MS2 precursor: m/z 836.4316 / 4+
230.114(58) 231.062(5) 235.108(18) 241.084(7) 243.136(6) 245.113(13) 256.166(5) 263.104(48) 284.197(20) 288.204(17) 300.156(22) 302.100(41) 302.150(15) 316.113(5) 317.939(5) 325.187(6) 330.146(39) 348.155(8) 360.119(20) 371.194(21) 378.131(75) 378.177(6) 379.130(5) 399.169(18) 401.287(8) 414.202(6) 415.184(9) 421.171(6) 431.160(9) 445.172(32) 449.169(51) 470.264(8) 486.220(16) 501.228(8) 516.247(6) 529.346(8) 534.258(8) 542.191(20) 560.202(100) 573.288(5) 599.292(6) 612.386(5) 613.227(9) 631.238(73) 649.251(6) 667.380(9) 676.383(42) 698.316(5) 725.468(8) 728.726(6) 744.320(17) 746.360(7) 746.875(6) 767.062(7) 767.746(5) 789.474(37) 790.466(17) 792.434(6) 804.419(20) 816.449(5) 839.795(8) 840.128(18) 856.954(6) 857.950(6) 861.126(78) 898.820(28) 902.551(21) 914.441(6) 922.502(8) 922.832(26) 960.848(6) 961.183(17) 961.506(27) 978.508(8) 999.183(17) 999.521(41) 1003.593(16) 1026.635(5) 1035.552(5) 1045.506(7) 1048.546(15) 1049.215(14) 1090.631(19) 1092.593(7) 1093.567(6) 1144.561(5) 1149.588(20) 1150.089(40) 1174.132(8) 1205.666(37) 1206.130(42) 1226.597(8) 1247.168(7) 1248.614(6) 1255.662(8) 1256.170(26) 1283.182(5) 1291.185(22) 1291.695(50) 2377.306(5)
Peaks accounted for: y2 (288.20); y3 (401.29); y4 (529.35); y5 (676.38); y6 (789.47); y7 (902.55); y8 (1003.59); y9 (1090.63); y10 (1205.67); y11²⁺ (667.38); y13²⁺ (792.43); y14²⁺ (856.95); y16²⁺ (978.51); y19²⁺ (1149.59); y20²⁺ (1206.13); y20³⁺ (804.42); y21²⁺ (1255.66); y22²⁺ (1291.19); y22³⁺ (861.13); y23³⁺ (898.82); y24³⁺ (922.50); y25³⁺ (960.85); y26³⁺ (999.18); b3 (348.16); b6 (649.25); y5-CH4SO (612.39); y6-CH4SO (725.47); y9-CH4SO (1026.64); y20-CH4SO²⁺ (1174.13); b3-H2O (330.15); b4-H2O (445.17); b5-H2O (560.20); b6-H2O (631.24); b7-H2O (744.32); internal DD (231.06); internal FD-CO (235.11); internal AIA (256.17); internal FD (263.10); internal IAV (284.20); internal DAI (300.16); internal DDA (302.10); internal DAIA (371.19); internal FDD (378.13); internal DDAI (415.18); internal AFDD (449.17); y24³⁺+i (922.83); y25³⁺+i (961.18); y26³⁺+i (999.52); y19²⁺+i (1150.09); y22²⁺+i (1291.70)
ID: EAFDDAIAVLDNLKDESYKDSTLIM(ox)QLLR 99%
Mods: oxidation on M25; Elemental formula: C146H236N36O51S; Taxon: Nematostella vectensis

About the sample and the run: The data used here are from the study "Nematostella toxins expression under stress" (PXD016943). The sample originates from Nematostella vectensis. Sample conditions: material: whole polyps (3 females pooled); strain: North Carolina population; treatment: control (20 °C, normal conditions). Peptides were produced with trypsin as the protease. MS/MS on Q Exactive, fragmentation by HCD.